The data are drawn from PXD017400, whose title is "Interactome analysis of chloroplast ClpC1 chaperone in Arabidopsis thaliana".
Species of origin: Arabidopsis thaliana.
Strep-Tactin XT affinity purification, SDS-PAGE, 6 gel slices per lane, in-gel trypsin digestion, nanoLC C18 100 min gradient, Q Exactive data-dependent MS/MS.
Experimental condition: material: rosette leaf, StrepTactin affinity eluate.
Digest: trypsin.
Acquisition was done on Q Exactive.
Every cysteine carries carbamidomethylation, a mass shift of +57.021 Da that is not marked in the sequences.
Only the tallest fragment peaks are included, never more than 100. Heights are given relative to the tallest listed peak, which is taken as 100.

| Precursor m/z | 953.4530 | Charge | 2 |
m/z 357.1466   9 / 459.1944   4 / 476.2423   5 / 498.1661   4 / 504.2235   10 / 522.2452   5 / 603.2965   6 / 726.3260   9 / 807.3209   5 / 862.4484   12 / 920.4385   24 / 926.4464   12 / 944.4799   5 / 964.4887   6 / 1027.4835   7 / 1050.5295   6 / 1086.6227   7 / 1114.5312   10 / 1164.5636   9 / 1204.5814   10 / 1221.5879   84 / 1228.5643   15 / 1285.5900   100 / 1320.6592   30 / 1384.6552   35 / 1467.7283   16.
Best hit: MAATFVGNSTSIQEM(ox)FR, very likely, 90%
Modified residues: oxidation on M15; Calculated monoisotopic mass: 1904.8761 Da; Error: +8.1 ppm; Explained intensity: 82%; Backbone bonds with an ion: 7 of 16; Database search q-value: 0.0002; Observed mass: 1904.891 Da
Annotation: 504.2235 is b5-H2O | 522.2452 is b5 | 603.2965 is b6-H2O | 726.3260 is y5 | 862.4484 is y7-CH4SO | 926.4464 is y7 | 1027.4835 is y8 | 1050.5295 is y9-CH4SO | 1114.5312 is y9 | 1164.5636 is y10-CH4SO | 1221.5879 is y11-CH4SO | 1228.5643 is y10 | 1285.5900 is y11 | 1320.6592 is y12-CH4SO | 1384.6552 is y12 | 1467.7283 is y13-CH4SO